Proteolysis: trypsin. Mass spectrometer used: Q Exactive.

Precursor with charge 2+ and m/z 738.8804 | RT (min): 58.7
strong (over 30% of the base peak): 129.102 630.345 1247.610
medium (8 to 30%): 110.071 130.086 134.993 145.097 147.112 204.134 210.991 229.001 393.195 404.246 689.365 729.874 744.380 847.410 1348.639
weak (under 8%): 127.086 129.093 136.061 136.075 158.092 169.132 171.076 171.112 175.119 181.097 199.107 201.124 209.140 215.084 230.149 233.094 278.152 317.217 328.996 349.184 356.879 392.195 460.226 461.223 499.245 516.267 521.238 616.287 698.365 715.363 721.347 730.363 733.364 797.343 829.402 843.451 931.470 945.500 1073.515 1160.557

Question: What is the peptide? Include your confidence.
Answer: KTSSETVNPESLGK
How sure: 99%
Other candidates: none close

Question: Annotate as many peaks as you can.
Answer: 129.102 y1-H2O, 130.086 y1-NH3, 147.112 y1, 171.112 internal-LG, 201.124 internal-TV, 204.134 y2, 230.149 b2, 317.217 y3, 404.246 y4, 516.267 y5-NH3, 616.287 b6-H2O, 630.345 y6, 715.363 b7-H2O, 729.874 prec-H2O++, 730.363 prec-NH3++, 733.364 b7, 744.380 y7, 829.402 b8-H2O, 843.451 y8, 847.410 b8, 1073.515 b10, 1160.557 b11, 1247.610 y12, 1348.639 y13